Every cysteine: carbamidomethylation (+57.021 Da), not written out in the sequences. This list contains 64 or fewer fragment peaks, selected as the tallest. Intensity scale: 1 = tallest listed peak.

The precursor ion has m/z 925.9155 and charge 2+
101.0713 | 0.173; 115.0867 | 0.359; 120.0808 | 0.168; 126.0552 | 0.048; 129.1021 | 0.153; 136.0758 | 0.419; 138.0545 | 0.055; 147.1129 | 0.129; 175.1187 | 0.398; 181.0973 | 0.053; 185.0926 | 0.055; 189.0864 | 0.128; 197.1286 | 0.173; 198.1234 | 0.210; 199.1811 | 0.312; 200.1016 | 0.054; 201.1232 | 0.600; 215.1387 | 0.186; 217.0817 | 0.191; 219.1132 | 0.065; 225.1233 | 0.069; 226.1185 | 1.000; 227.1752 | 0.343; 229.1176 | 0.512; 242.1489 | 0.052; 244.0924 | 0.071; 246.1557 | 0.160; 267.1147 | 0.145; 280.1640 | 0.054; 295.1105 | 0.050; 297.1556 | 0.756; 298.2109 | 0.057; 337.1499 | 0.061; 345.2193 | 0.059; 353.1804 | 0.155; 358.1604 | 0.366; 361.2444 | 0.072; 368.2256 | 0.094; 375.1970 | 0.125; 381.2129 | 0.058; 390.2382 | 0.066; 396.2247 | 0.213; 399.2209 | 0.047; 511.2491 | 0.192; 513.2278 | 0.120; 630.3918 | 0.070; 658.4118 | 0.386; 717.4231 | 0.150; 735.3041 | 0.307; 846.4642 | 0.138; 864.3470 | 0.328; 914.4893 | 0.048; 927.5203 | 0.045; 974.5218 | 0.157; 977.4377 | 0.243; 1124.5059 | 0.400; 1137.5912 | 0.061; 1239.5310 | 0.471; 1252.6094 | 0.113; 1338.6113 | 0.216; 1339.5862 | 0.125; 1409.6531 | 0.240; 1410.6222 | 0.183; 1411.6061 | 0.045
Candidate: SEPQAVDFLECAEEAR
Match confidence: 99%
Calculated mass: 1849.8152 Da
Share of listed intensity explained: 38%
Organism: Homo sapiens
Order not shown by the fragments: S1-E2, P3-Q4, C11-E13
Assignments: 101.07 [imm(Q)], 120.08 [imm(F)], 175.12 [y1], 189.09 [a2], 217.08 [b2], 246.16 [y2], 297.16 [internal PQA], 375.20 [y3], 396.22 [internal PQAV], 511.25 [internal PQAVD], 513.23 [b5], 735.30 [y6], 864.35 [y7], 977.44 [y8], 1124.51 [y9], 1239.53 [y10], 1338.61 [y11], 1409.65 [y12]

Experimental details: This one is from Homo sapiens. Conditions of this sample: material: primary fibroblasts; treatment: interleukin 1-beta; extract: cytoplasmic fraction; method: Q Exactive, data-dependent, label-free. Fragmentation was carried out by HCD.